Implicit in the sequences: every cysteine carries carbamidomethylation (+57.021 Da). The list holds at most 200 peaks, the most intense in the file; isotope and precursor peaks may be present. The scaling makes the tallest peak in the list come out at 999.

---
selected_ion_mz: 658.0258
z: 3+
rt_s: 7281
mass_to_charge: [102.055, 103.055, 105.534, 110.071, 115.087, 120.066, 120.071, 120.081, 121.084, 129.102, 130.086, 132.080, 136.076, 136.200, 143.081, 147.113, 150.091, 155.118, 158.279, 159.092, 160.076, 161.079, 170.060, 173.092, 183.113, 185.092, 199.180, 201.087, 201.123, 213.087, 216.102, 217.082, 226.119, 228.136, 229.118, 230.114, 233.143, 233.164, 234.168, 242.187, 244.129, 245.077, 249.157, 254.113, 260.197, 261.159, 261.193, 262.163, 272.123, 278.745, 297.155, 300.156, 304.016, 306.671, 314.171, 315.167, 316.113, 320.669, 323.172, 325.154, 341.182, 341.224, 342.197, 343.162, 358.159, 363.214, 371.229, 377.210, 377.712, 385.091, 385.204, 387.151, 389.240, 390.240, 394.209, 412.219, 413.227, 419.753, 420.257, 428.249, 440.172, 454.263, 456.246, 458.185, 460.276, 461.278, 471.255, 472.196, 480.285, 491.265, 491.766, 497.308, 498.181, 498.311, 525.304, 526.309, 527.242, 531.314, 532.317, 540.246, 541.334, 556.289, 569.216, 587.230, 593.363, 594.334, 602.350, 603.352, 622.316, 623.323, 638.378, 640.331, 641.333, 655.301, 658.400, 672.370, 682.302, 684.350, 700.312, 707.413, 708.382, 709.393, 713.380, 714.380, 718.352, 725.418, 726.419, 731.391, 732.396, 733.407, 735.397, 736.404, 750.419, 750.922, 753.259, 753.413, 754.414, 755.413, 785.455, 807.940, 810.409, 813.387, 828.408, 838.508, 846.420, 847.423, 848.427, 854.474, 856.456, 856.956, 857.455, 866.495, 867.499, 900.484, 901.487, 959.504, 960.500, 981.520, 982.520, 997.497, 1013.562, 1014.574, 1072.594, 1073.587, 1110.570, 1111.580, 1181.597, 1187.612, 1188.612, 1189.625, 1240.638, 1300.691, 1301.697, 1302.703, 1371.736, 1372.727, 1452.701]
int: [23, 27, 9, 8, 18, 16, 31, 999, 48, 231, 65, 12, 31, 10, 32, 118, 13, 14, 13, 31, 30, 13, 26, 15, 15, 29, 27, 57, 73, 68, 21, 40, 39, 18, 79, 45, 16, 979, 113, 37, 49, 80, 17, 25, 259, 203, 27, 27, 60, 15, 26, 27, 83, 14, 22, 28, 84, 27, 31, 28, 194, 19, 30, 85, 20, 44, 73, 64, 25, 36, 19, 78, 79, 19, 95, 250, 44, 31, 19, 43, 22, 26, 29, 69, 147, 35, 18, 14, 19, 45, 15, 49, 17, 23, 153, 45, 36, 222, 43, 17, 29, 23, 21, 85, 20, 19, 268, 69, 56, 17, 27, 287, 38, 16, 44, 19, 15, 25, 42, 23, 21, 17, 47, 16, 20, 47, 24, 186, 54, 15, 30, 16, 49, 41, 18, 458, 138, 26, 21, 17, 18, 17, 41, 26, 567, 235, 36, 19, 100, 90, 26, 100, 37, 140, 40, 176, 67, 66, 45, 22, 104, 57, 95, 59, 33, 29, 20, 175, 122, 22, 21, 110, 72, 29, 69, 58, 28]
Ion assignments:
| m/z | ion |
|---|---|
| 120.081 | imm(F) |
| 233.164 | a2 |
| 846.420 | y8 |
| 640.331 | int(PDKAID) |
| 602.350 | y6 |
| 260.197 | y2 |
| 412.219 | int(PDKA) |
| 847.423 | y8 13C |
| 129.102 | y1-H2O |
| 531.314 | y5 |
| 261.159 | b2 |
| 341.182 | int(PDK) |
| 731.391 | y7 |
| 959.504 | y9 |
| 1187.612 | y11 |
| 525.304 | int(PDKAI) |
| 460.276 | y4 |
| 900.484 | b8 |
| 1188.612 | y11 13C |
| 147.113 | y1 |
| 234.168 | a2 13C |
| 1300.691 | y12 |
| 1013.562 | b9 |
| 856.456 | y16++ |
| 1072.594 | y10 |
| 856.956 | y16++ 13C |
| 343.162 | int(EAAA) |
| 316.113 | int(DEA) |
| 245.077 | int(DE) |
| 389.240 | y3 |
| 229.118 | int(ID) |
| 387.151 | int(DEAA) |
| 371.229 | y3-H2O |
| 201.123 | int(ID-CO) |
| 1301.697 | y12 13C |
| 1371.736 | y13 |
| 603.352 | y6 13C |
| 213.087 | int(PD) |
| 960.500 | y9 13C |
| 130.086 | y1-NH3 |
| 272.123 | int(EAA) |
| 1014.574 | b9 13C |
| 201.087 | int(EA) |
| 732.396 | y7 13C |
| 244.129 | int(DK) |
| 750.419 | y14++ |
| 121.084 | imm(F) 13C |
| 713.380 | y7-H2O |
| 526.309 | int(PDKAI) 13C |
| 428.249 | int(DKAI) |
| 532.317 | y5 13C |
| 828.408 | y8-H2O |
| 750.922 | y14++ 13C |
| 901.487 | b8 13C |
| 217.082 | int(DE-CO) |
| 641.333 | int(PDKAID) 13C |
| 242.187 | y2-H2O |
| 848.427 | y8 13C2 |
| 461.278 | y4 13C |
| 143.081 | int(AA) |
| 185.092 | int(PD-CO) |
| 1302.703 | y12 13C2 |
| 315.167 | int(DKA) |
| 262.163 | b2 13C |
| 300.156 | int(AID) |
| 857.455 | y16++ 13C2 |
| 454.263 | int(LPDK) |
| 254.113 | int(EAA-H2O) |
| 102.055 | imm(E) |
| 314.171 | int(AEL) |
| 1189.625 | y11 13C2 |
| 785.455 | b7 |
| 358.159 | int(IDE) |
| 390.240 | y3 13C |
| 672.370 | b6 |
| 471.255 | y9-H2O++ |
| 115.087 | int(AA-CO) |
| 714.380 | y7-H2O 13C |
| 173.092 | int(EA-CO) |
Ranked matches:
#1 FLPDKAIDLIDEAAAELK	almost certain
Mods: none | Precursor error: -0.4 ppm | Bond coverage: 15 of 17 | Order not shown by the fragments: F1-L2, P3-D4

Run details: The sample originates from Helicobacter cinaedi CCUG 18818 = ATCC BAA-847. Sample conditions: strain: ATCC BAA-847. Proteolysis: trypsin. Instrument: Q Exactive HF.